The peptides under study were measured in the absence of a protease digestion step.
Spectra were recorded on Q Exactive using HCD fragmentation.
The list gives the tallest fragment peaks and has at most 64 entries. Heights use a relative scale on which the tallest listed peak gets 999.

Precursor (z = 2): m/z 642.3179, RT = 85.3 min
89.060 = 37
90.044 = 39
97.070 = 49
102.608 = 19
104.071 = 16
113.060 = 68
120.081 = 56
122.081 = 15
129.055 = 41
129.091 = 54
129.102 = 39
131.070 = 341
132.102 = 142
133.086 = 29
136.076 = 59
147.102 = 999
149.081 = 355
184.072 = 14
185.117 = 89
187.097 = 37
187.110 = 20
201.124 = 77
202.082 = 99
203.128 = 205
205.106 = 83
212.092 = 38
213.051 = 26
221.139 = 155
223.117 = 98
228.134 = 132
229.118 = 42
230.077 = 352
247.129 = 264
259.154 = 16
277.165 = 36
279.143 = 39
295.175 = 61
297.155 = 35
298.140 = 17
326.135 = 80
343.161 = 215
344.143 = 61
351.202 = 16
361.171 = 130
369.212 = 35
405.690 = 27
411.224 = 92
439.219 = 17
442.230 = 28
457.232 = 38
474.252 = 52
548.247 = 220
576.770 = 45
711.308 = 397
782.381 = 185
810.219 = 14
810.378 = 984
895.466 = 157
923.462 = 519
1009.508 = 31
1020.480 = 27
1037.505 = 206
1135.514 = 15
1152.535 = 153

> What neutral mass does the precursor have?
The m/z less the proton mass (1.00728), all multiplied by 2, is 1282.621 Da.

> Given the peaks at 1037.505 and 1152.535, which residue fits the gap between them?
Delta = 115.030; match: aspartate (D) (residue mass 115.027).

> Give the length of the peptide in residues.
Length: 10 residues.

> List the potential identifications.
- REFDYVINDL (0.99)

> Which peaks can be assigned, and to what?
120.081 = F immonium, 132.102 = y1, 136.076 = Y immonium, 202.082 = internal ND-CO, 228.134 = internal IN, 229.118 = y2-H2O, 230.077 = internal ND, 247.129 = y2, 343.161 = y3-H2O, 344.143 = y3-NH3, 361.171 = y3, 405.690 = b6++, 442.230 = internal VIND, 457.232 = y4-NH3, 474.252 = y4, 548.247 = b4, 576.770 = b9++, 711.308 = b5, 782.381 = a6, 810.378 = b6, 895.466 = a7, 923.462 = b7, 1009.508 = a8, 1020.480 = b8-NH3, 1037.505 = b8, 1135.514 = b9-NH3, 1152.535 = b9

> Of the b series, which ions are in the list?
b4, b5, b6, b7, b8 and b9.

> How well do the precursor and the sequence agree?
Theory gives m/z 642.3170; the error is then +1.5 ppm.

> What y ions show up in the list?
y1, y2, y3 and y4.